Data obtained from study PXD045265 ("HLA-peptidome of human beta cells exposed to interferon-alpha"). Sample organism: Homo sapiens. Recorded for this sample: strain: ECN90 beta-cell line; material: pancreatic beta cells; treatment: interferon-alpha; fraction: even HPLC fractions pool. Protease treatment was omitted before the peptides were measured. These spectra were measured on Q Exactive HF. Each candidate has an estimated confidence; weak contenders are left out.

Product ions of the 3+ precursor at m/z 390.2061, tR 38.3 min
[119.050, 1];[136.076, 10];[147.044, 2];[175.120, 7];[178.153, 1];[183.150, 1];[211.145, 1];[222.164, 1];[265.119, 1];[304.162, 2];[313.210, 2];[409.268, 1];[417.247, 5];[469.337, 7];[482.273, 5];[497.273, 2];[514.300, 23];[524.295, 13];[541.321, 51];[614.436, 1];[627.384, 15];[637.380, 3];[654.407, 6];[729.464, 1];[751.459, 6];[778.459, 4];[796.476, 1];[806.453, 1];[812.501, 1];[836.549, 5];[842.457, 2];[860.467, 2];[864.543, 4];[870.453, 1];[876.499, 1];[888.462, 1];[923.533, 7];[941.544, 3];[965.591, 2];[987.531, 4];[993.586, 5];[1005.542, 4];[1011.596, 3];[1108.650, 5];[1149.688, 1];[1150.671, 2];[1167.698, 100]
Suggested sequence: YEM[Oxidation]DKRLVV
How sure: 90%
Molecular formula: C51H85N13O16S; Calculated monoisotopic mass: 1167.5958 Da; Precursor mass error: +0.6 ppm; Bond coverage: 4 of 8; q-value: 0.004; Taxon: Homo sapiens; Measured neutral mass: 1167.596 Da
Marked peaks:
[119.050, 1] <?>;[136.076, 10] <Imm-Y>;[147.044, 2] <?>;[175.120, 7] <?>;[178.153, 1] <?>;[183.150, 1] <?>;[211.145, 1] <?>;[222.164, 1] <?>;[265.119, 1] <a2+>;[304.162, 2] <?>;[313.210, 2] <?>;[409.268, 1] <?>;[417.247, 5] <?>;[469.337, 7] <?>;[482.273, 5] <?>;[497.273, 2] <?>;[514.300, 23] <?>;[524.295, 13] <?>;[541.321, 51] <?>;[614.436, 1] <y5+>;[627.384, 15] <?>;[637.380, 3] <?>;[654.407, 6] <?>;[729.464, 1] <y6+>;[751.459, 6] <?>;[778.459, 4] <?>;[796.476, 1] <?>;[806.453, 1] <?>;[812.501, 1] <y7-CH4SO+>;[836.549, 5] <?>;[842.457, 2] <?>;[860.467, 2] <?>;[864.543, 4] <?>;[870.453, 1] <?>;[876.499, 1] <y7+>;[888.462, 1] <b7-CH4SO+>;[923.533, 7] <?>;[941.544, 3] <y8-CH4SO+>;[965.591, 2] <?>;[987.531, 4] <y8-H2O+>;[993.586, 5] <?>;[1005.542, 4] <y8+>;[1011.596, 3] <?>;[1108.650, 5] <?>;[1149.688, 1] <?>;[1150.671, 2] <?>;[1167.698, 100] <?>
Another precursor seems to contribute: RRLDLPIER (3+, m/z 389.90): 175.12 is y1+ | 304.16 is y2+ | 313.21 is b2+ | 417.25 is y3+ | 514.30 is y4+ | 541.32 is b4+ | 627.38 is y5+ | 654.41 is b5+ | 751.46 is b6+ | 864.54 is b7+ | 993.59 is b8+ | 1011.60 is y8+